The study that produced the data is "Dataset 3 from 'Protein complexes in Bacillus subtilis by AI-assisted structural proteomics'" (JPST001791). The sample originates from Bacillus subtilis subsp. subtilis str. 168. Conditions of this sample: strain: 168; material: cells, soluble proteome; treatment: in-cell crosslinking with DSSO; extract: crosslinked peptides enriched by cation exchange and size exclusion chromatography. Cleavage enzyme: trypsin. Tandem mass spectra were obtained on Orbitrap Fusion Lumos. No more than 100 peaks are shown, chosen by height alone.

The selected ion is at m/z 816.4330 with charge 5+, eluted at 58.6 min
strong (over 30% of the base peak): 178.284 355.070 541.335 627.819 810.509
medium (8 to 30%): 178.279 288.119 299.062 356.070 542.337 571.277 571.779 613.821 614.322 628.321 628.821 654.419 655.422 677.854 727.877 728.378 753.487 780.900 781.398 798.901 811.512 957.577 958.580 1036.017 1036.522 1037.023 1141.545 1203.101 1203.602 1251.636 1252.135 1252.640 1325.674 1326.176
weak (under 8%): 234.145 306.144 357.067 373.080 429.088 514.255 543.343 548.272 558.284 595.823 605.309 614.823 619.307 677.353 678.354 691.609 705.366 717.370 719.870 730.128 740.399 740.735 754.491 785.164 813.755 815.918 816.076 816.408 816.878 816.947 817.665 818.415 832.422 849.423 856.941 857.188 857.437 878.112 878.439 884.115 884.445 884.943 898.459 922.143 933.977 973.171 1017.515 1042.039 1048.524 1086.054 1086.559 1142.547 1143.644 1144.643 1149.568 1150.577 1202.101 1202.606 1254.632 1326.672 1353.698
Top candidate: AAYPIHM[Oxidation]INNIVTPSMAGHPSAIVFLTADAFGVLPPISK at M+1 (0.90)
Modified residues: oxidation on M7 | Intensity explained: 54%
Peak identities: 234.145 -> y2, 288.119 -> int. TAD, 306.144 -> b3, 514.255 -> b9^2+, 541.335 -> y5, 542.337 -> y5 13C, 543.343 -> y5 13C2, 571.277 -> b10^2+, 571.779 -> b10^2+ 13C, 619.307 -> b11-NH3^2+, 627.819 -> b11^2+, 628.321 -> b11^2+ 13C, 628.821 -> b11^2+ 13C2, 654.419 -> y6, 655.422 -> y6 13C, 677.353 -> b12^2+, 677.854 -> b12^2+ 13C, 678.354 -> b12^2+ 13C2, 727.877 -> b13^2+, 728.378 -> b13^2+ 13C, 753.487 -> y7, 754.491 -> y7 13C, 810.509 -> y8, 811.512 -> y8 13C, 957.577 -> y9, 958.580 -> y9 13C, 1141.545 -> b10, 1142.547 -> b10 13C, 1143.644 -> y11, 1144.643 -> y11 13C, 1202.101 -> b23^2+, 1202.606 -> b23^2+ 13C, 1203.101 -> b23^2+ 13C2, 1203.602 -> b23^2+ 13C3, 1251.636 -> b24^2+, 1252.135 -> b24^2+ 13C, 1252.640 -> b24^2+ 13C2, 1254.632 -> b11, 1353.698 -> b12